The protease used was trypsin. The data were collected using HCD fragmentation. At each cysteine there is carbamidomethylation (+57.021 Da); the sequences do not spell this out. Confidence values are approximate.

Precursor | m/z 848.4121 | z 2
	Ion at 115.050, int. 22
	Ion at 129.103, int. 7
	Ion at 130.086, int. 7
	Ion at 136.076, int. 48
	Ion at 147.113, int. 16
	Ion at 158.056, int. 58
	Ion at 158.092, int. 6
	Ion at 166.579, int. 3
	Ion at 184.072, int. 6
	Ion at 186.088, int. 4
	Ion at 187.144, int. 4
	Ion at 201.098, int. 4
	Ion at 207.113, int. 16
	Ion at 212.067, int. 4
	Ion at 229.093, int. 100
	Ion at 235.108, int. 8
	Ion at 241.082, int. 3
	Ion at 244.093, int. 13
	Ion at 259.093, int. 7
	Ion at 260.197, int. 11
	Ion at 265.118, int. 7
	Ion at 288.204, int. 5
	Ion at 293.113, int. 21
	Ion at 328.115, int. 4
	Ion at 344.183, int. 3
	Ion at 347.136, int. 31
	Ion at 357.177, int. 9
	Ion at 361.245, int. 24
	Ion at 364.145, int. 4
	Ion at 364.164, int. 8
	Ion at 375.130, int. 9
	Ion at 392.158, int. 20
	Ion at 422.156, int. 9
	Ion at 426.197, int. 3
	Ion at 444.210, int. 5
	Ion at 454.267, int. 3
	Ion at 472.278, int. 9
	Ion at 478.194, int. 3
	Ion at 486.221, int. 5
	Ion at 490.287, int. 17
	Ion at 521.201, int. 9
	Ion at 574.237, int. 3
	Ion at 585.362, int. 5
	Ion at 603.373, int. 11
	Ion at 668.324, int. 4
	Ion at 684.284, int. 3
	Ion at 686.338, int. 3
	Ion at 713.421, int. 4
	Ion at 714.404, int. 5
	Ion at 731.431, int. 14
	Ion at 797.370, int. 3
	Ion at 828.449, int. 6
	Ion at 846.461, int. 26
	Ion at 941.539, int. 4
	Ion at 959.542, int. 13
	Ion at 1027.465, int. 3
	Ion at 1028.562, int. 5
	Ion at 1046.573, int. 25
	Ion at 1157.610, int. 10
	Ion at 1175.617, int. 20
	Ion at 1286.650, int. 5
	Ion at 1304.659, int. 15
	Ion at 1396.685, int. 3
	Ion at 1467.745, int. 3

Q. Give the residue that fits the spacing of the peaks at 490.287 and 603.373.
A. Difference 113.086, in line with leucine or isoleucine (L/I) (residue mass 113.084).

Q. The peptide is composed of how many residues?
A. The peptide is 14 residues long.

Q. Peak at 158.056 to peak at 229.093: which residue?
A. That is a gap of 71.037, so it matches alanine (A) (residue mass 71.037).

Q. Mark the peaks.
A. 129.103 -> y1-18; 130.086 -> y1-17; 136.076 -> Y immonium; 147.113 -> y1; 158.056 -> b1; 201.098 -> a2; 207.113 -> int(AY-28); 212.067 -> b2-17; 229.093 -> b2; 235.108 -> int(AY); 241.082 -> int(EE-18); 244.093 -> int(DQ); 259.093 -> int(EE); 260.197 -> y2; 265.118 -> int(YE-28); 293.113 -> int(YE); 344.183 -> int(LET); 357.177 -> int(LDQ); 361.245 -> y3; 364.164 -> a3; 375.130 -> b3-17; 392.158 -> b3; 422.156 -> int(YEE); 444.210 -> int(SLDQ); 472.278 -> y4-18; 486.221 -> int(DQLE); 490.287 -> y4; 521.201 -> b4; 585.362 -> y5-18; 603.373 -> y5; 713.421 -> y6-18; 714.404 -> y6-17; 731.431 -> y6; 828.449 -> y7-18; 846.461 -> y7; 941.539 -> y8-18; 959.542 -> y8; 1028.562 -> y9-18; 1046.573 -> y9; 1157.610 -> y10-18; 1175.617 -> y10; 1286.650 -> y11-18; 1304.659 -> y11

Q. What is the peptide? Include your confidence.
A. {"[Carbamyl]-NAYEESLDQLETLK": "99%"}

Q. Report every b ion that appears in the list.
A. b1, b2, b3 and b4.